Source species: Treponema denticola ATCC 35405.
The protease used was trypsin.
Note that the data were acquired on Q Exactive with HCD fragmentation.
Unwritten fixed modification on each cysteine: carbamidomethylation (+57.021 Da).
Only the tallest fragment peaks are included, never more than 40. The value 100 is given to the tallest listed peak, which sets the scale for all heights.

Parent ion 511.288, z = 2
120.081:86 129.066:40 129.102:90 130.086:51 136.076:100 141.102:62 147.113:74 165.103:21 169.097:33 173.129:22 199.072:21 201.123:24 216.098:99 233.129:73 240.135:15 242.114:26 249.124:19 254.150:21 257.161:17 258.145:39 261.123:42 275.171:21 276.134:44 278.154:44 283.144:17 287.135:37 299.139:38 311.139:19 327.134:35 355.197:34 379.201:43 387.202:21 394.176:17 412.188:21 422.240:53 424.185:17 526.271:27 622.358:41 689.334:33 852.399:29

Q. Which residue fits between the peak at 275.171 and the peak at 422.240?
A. Observed 147.069, residue mass 147.068, matched to phenylalanine (F).

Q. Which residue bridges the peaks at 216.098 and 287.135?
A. Difference 71.037, in line with alanine (A) (residue mass 71.037).

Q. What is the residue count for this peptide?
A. 9 residues.

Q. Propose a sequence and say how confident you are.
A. TNAISIFQK (0.99)

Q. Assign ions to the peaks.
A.
y1+: 147.113
y2+: 275.171
y3+: 422.240
y5+: 622.358
b2+: 216.098
b3+: 287.135
y1-H2O+: 129.102
y1-NH3+: 130.086
y2-H2O+: 257.161
y2-NH3+: 258.145
b2-NH3+: 199.072
imm F: 120.081

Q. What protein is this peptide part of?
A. GerMN domain-containing protein (TDE_2081, Q73KY6), residues 38 to 46.